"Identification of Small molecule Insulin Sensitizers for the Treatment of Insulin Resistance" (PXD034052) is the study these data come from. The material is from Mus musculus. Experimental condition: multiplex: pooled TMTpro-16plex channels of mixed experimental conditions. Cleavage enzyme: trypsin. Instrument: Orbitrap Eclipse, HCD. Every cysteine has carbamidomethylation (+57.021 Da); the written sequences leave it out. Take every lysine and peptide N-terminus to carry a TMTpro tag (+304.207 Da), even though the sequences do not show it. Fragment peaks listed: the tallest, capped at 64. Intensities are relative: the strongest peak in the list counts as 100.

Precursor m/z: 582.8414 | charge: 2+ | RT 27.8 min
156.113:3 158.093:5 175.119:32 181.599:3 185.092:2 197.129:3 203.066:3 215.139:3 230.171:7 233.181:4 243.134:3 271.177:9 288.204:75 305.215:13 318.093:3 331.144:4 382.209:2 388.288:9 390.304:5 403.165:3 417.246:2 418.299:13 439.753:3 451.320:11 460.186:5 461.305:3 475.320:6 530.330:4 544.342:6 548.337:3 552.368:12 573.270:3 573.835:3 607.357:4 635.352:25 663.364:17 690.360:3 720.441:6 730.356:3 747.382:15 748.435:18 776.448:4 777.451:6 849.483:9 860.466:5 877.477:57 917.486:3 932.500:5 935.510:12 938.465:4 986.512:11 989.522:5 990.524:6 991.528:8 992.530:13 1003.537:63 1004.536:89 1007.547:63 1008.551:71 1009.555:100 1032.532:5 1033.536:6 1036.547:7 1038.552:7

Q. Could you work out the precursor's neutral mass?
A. 1163.668 Da, which is the difference m/z − 1.00728 multiplied by 2.

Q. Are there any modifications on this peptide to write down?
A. No reportable modification.

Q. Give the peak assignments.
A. 175.12 y1, 288.20 y2, 417.25 y3, 530.33 y4, 690.36 y5, 747.38 y6, 418.30 b1, 475.32 b2, 635.35 b3, 748.44 b4, 877.48 b5, 158.09 y1-17, 271.18 y2-17, 730.36 y6-17, 390.30 a1, 607.36 a3, 720.44 a4, 849.48 a5, 573.84 parent-18(2+), 331.14 internal GCL, 403.17 internal CLE, 460.19 internal GCLE, 305.22 whole tag

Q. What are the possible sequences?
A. LGCLEIR
Probability correct: 0.98
Alternatives: none

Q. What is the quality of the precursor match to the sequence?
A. m/z calculated: 582.8401. Resulting error: +2.2 ppm.

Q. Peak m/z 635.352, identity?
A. For m/z 635.352, the assignment is b3: the first 3 residues (LGC), charge 1+.

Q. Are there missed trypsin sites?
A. Missed sites: 0.

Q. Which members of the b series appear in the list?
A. b1, b2, b3, b4 and b5.